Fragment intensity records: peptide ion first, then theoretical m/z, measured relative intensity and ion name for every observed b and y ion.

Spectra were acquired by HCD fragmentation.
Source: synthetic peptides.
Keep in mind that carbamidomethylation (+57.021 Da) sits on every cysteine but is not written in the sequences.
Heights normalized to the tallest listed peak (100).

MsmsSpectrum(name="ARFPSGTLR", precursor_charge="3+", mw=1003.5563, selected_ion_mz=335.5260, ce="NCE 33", mzs=np.array([175.119, 188.111, 195.129, 228.146, 288.203, 375.214, 389.251, 446.272, 467.267, 533.304, 559.299, 616.320]), intensities=np.array([37, 1, 2, 78, 29, 100, 19, 53, 1, 32, 3, 4]), label=["y1+", "b3++", "y3++", "b2+", "y2+", "b3+", "y3+", "y4+", "y8++", "y5+", "b5+", "b6+"])

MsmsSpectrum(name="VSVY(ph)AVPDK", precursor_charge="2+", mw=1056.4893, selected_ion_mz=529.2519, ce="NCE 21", mzs=np.array([147.113, 187.108, 262.140, 286.176, 359.193, 436.202, 458.261, 479.718, 600.243, 699.311, 772.328, 871.396, 911.391, 958.428]), intensities=np.array([6, 36, 4, 2, 83, 100, 14, 80, 20, 32, 51, 64, 3, 47]), label=["y1+", "b2+", "y2+", "b3+", "y3+", "y7++", "y4+", "y8++", "b5+", "b6+", "y6+", "y7+", "b8+", "y8+"])

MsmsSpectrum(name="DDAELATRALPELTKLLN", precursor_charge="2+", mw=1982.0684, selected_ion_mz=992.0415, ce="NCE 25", mzs=np.array([133.061, 246.145, 302.098, 359.229, 431.141, 487.324, 544.225, 588.372, 615.262, 641.817, 701.456, 748.883, 776.975, 812.931, 869.473, 872.411, 877.015, 926.015, 927.551, 934.528, 943.448, 1056.532, 1282.627, 1395.711, 1496.759]), intensities=np.array([1, 1, 1, 2, 3, 9, 2, 8, 2, 1, 4, 6, 4, 4, 100, 4, 27, 97, 29, 11, 5, 80, 5, 7, 3]), label=["y1+", "y2+", "b3+", "y3+", "b4+", "y4+", "b5+", "y5+", "b6+", "b12++", "y6+", "b14++", "y14++", "b15++", "b16++", "b8+", "y16++", "b17++", "y8+", "y17++", "b9+", "b10+", "b12+", "b13+", "b14+"])

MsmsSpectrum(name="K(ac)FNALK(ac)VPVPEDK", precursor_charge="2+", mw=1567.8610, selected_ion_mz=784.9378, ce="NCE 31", mzs=np.array([147.113, 262.140, 318.181, 391.182, 432.224, 488.235, 503.261, 587.304, 616.345, 684.356, 783.425, 786.451, 885.519, 953.530, 982.572, 1066.614, 1081.641, 1137.651, 1251.694, 1398.763]), intensities=np.array([2, 14, 14, 2, 15, 100, 17, 3, 9, 57, 17, 8, 5, 12, 1, 9, 1, 6, 11, 2]), label=["y1+", "y2+", "b2+", "y3+", "b3+", "y4+", "b4+", "y5+", "b5+", "y6+", "y7+", "b6+", "b7+", "y8+", "b8+", "y9+", "b9+", "y10+", "y11+", "y12+"])

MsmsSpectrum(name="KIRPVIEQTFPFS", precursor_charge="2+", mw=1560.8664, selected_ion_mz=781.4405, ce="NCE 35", mzs=np.array([242.186, 253.118, 350.171, 354.250, 398.287, 418.771, 482.801, 495.340, 497.239, 533.324, 594.409, 606.859, 655.385, 707.493, 836.535, 964.594, 1065.641, 1212.710]), intensities=np.array([1, 35, 100, 2, 15, 6, 12, 2, 12, 14, 6, 5, 2, 11, 22, 13, 17, 47]), label=["b2+", "y2+", "y3+", "b6++", "b3+", "b7++", "b8++", "b4+", "y4+", "b9++", "b5+", "b10++", "b11++", "b6+", "b7+", "b8+", "b9+", "b10+"])

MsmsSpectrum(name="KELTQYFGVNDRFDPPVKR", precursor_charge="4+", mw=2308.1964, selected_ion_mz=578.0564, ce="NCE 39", mzs=np.array([167.117, 175.119, 250.171, 258.145, 298.698, 303.214, 371.229, 402.282, 472.277, 499.335, 507.796, 565.309, 596.388, 600.335, 622.331, 671.865, 700.376, 763.398, 773.910, 855.442, 857.415]), intensities=np.array([3, 34, 14, 5, 33, 4, 8, 6, 5, 36, 5, 5, 100, 13, 6, 3, 20, 9, 8, 3, 3]), label=["y4+++", "y1+", "y4++", "b2+", "y5++", "y2+", "b3+", "y3+", "b4+", "y4+", "y8++", "y9++", "y5+", "b5+", "y10++", "y11++", "y12++", "b6+", "y13++", "y14++", "b14++"])

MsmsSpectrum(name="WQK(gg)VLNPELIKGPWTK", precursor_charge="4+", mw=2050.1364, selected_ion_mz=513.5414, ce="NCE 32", mzs=np.array([147.113, 248.160, 315.145, 358.708, 385.221, 390.229, 415.250, 428.243, 434.240, 471.792, 531.293, 536.313, 557.283, 584.840, 588.314, 641.861, 656.351, 698.403, 716.409, 747.938, 769.436, 829.493, 942.577, 1071.620, 1168.672]), intensities=np.array([17, 8, 7, 3, 3, 29, 2, 2, 3, 7, 9, 10, 9, 100, 34, 24, 13, 11, 27, 4, 7, 18, 18, 6, 7]), label=["y1+", "y2+", "b2+", "y6++", "b5++", "y10+++", "y7++", "y11+++", "y3+", "y8++", "y4+", "y9++", "b3+", "y10++", "y5+", "y11++", "b4+", "y12++", "y6+", "y13++", "b5+", "y7+", "y8+", "y9+", "y10+"])

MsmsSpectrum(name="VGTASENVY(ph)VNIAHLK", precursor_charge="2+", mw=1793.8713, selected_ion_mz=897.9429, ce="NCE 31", mzs=np.array([147.113, 157.097, 258.145, 260.197, 329.182, 397.256, 468.293, 568.797, 581.377, 625.818, 659.299, 695.420, 733.856, 758.368, 768.348, 769.374, 794.488, 848.409, 1037.518, 1100.466, 1136.586, 1250.629, 1327.593, 1379.672, 1466.704]), intensities=np.array([9, 4, 21, 16, 8, 39, 42, 3, 14, 9, 4, 33, 12, 10, 3, 3, 39, 4, 100, 4, 40, 55, 3, 15, 32]), label=["y1+", "b2+", "b3+", "y2+", "b4+", "y3+", "y4+", "y9++", "y5+", "y10++", "b7+", "y6+", "y12++", "b8+", "b14++", "y13++", "y7+", "y15++", "y8+", "b10+", "y9+", "y10+", "b12+", "y11+", "y12+"])

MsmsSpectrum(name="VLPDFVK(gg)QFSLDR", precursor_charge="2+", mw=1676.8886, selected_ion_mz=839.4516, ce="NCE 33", mzs=np.array([175.119, 213.160, 290.146, 403.230, 490.262, 504.267, 553.801, 572.308, 627.336, 637.330, 638.340, 684.849, 733.375, 765.389, 789.917, 1007.527, 1106.595, 1253.664, 1368.691, 1465.743]), intensities=np.array([9, 6, 4, 3, 13, 3, 2, 2, 9, 15, 2, 3, 100, 24, 8, 36, 15, 12, 9, 27]), label=["y1+", "b2+", "y2+", "y3+", "y4+", "y7++", "y8++", "b5+", "y9++", "y5+", "b10++", "y10++", "y11++", "y6+", "y12++", "y7+", "y8+", "y9+", "y10+", "y11+"])

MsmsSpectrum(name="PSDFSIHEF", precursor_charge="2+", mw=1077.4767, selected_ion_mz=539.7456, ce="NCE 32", mzs=np.array([166.086, 185.092, 300.119, 392.685, 432.188, 447.187, 457.206, 534.219, 545.272, 632.304, 647.304, 779.372, 784.362, 894.399, 981.431]), intensities=np.array([51, 31, 41, 34, 100, 10, 21, 15, 10, 15, 9, 20, 9, 21, 61]), label=["y1+", "b2+", "b3+", "b7++", "y3+", "b4+", "b8++", "b5+", "y4+", "y5+", "b6+", "y6+", "b7+", "y7+", "y8+"])

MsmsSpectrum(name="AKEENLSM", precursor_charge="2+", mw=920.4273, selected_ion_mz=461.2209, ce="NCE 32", mzs=np.array([150.058, 200.139, 237.090, 286.637, 329.182, 386.695, 458.225, 572.267, 685.352, 772.384, 850.398]), intensities=np.array([100, 19, 59, 2, 17, 2, 10, 27, 20, 6, 1]), label=["y1+", "b2+", "y2+", "b5++", "b3+", "b7++", "b4+", "b5+", "b6+", "b7+", "y7+"])

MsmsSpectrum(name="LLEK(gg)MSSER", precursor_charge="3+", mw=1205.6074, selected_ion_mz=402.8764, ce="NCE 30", mzs=np.array([175.119, 227.175, 304.162, 356.218, 391.194, 426.206, 478.226, 547.269, 609.266, 851.404, 980.447]), intensities=np.array([22, 23, 7, 3, 34, 9, 100, 5, 84, 12, 5]), label=["y1+", "b2+", "y2+", "b3+", "y3+", "y6++", "y4+", "y8++", "y5+", "y6+", "y7+"])

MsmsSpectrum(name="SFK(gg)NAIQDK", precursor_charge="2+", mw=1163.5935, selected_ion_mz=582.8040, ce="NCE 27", mzs=np.array([147.113, 235.108, 262.140, 390.198, 465.754, 477.246, 503.282, 539.288, 662.326, 688.362, 775.410, 903.468, 930.500, 1018.495]), intensities=np.array([33, 17, 41, 43, 89, 60, 34, 26, 12, 100, 42, 18, 82, 12]), label=["y1+", "b2+", "y2+", "y3+", "y7++", "b3+", "y4+", "y8++", "b5+", "y6+", "b6+", "b7+", "y7+", "b8+"])